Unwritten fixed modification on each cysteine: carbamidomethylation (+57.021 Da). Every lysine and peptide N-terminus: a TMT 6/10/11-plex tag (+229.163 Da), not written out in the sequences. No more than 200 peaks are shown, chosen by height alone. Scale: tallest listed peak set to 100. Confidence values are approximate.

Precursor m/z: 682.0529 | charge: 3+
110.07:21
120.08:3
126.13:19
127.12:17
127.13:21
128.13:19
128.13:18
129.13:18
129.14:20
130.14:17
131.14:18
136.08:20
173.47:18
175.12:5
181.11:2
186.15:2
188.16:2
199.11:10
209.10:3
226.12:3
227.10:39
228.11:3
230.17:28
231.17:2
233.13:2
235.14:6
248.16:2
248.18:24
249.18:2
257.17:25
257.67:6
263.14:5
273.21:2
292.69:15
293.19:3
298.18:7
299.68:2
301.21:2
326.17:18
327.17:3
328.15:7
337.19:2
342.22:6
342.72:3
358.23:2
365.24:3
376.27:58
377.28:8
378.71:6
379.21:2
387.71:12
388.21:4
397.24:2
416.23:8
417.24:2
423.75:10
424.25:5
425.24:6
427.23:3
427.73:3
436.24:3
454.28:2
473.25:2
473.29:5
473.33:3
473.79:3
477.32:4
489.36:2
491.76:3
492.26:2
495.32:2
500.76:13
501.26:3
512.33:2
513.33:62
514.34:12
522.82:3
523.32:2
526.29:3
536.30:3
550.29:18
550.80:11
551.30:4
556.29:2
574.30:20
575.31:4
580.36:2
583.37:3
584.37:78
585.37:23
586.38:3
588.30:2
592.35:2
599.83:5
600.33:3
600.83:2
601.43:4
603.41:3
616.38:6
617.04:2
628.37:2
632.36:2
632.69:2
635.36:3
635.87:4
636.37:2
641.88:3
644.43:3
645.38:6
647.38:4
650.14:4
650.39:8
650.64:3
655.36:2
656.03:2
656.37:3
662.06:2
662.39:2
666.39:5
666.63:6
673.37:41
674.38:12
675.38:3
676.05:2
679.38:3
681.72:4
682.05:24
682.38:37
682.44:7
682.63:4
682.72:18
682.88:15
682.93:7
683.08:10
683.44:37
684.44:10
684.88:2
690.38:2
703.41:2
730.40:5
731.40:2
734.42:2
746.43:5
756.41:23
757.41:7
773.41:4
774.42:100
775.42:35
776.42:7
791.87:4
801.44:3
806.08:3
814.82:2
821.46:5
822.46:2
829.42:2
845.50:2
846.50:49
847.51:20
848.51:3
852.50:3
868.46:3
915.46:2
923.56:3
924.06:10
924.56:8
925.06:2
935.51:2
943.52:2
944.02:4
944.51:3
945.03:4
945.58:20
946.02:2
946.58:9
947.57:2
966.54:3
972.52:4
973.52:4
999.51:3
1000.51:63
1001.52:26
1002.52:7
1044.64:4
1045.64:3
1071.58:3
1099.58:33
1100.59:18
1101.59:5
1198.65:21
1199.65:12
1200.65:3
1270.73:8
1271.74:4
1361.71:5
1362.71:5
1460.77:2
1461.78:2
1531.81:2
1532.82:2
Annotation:
376.27: y1 +K
513.33: y2 +H
257.17: y2^2
584.37: y3 +A
292.69: y3^2
342.22: y4^2 +V
846.50: y5 +Y
423.75: y5^2
945.58: y6 +V
473.29: y6^2
1044.64: y7 +V
522.82: y7^2
1270.73: y9 +PE
635.87: y9^2
301.21: b1 +A
416.23: b2 +D
473.25: b3 +G
574.30: b4 +T
673.37: b5 +V
774.42: b6 +T
1000.51: b8 +PE
1099.58: b9 +V
1198.65: b10 +V
1361.71: b11 +Y
1531.81: b13 +VA
495.32: y2-H2O
556.29: b4-H2O
655.36: b5-H2O
756.41: b6-H2O
273.21: a1
645.38: a5
746.43: a6
972.52: a8
1071.58: a9
676.05: precursor-H2O^3
682.05: precursor^3
181.11: internal-AH-CO
199.11: internal-TP
209.10: internal-AH
227.10: internal-PE
235.14: internal-VY-CO
263.14: internal-VY
298.18: internal-VTP
326.17: internal-PEV
328.15: internal-TPE
425.24: internal-PEVV
588.30: internal-PEVVY
110.07: immonium H
136.08: immonium Y
230.17: whole tag
126.13: reporter ion
127.12: reporter ion
127.13: reporter ion
128.13: reporter ion
128.13: reporter ion
129.13: reporter ion
129.14: reporter ion
130.14: reporter ion
131.14: reporter ion
228.11: internal-PE+i
231.17: whole tag+i
257.67: y2^2+i
293.19: y3^2+i
327.17: internal-PEV+i
342.72: y4^2+i
377.28: y1+i
417.24: b2+i
424.25: y5^2+i
473.79: y6^2+i
514.34: y2+i
523.32: y7^2+i
575.31: b4+i
585.37: y3+i
586.38: y3+2i
636.37: y9^2+i
674.38: b5+i
675.38: b5+2i
682.38: precursor^3+i
757.41: b6-H2O+i
775.42: b6+i
776.42: b6+2i
847.51: y5+i
848.51: y5+2i
946.58: y6+i
947.57: y6+2i
973.52: a8+i
1001.52: b8+i
1002.52: b8+2i
1045.64: y7+i
1100.59: b9+i
1101.59: b9+2i
1199.65: b10+i
1200.65: b10+2i
1271.74: y9+i
1362.71: b11+i
1532.82: b13+i
Sequence: ADGTVTPEVVYVAHK
How sure: 99%
Modified residues: only the fixed ones
Formula: C87[13C]8H152N20[15N]2O27
Precursor error: -1.8 ppm
Source protein: Histidine biosynthesis trifunctional protein (CTHT_0060690, G0SF38)
Residues: 594-608
Precursor neutral mass: 2043.137 Da

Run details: Organism of origin: Thermochaetoides thermophila. Experimental condition: strain: CGMCC 3.17990; material: mycelium; medium: CCM medium; time: 3 days growth; temperature: 30, 50 and 55 °C mixed in one TMT set; fraction: 18. Enzymatic digestion was performed using trypsin. Precursors were fragmented using HCD; instrument: Q Exactive Plus.